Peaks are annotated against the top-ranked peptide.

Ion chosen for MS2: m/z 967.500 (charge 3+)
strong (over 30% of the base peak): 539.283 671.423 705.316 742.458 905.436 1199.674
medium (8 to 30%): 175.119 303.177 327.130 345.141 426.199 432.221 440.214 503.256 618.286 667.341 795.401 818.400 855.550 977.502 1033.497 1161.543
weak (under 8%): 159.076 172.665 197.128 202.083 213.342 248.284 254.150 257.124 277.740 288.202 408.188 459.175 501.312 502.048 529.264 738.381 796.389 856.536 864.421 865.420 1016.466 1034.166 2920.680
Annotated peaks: 175.119 y1+ | 303.177 y2+ | 432.221 y3+ | 503.256 y4+ | 618.286 y5+ | 705.316 y6+ | 818.400 y7+ | 905.436 y8+ | 1033.497 y9+ | 1161.543 y10+ | 1016.466 y9-NH3+
Call: LRSEIDNVKKQ(deam)ISNLQQSISDAEQR
Confidence: 30%
Could also be: LRSEIDN(deam)VKKQISNLQQSISDAEQR - 25%; LRSEIDNVKKQISN(deam)LQQSISDAEQR - 20%; LRSEIDNVKKQISNLQQSISDAEQR with an M+1 precursor - 10%
Precursor neutral mass: 2899.478 Da

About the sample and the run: Organism(s): Homo sapiens. The proteins had been digested by trypsin. Fragmentation technique: HCD.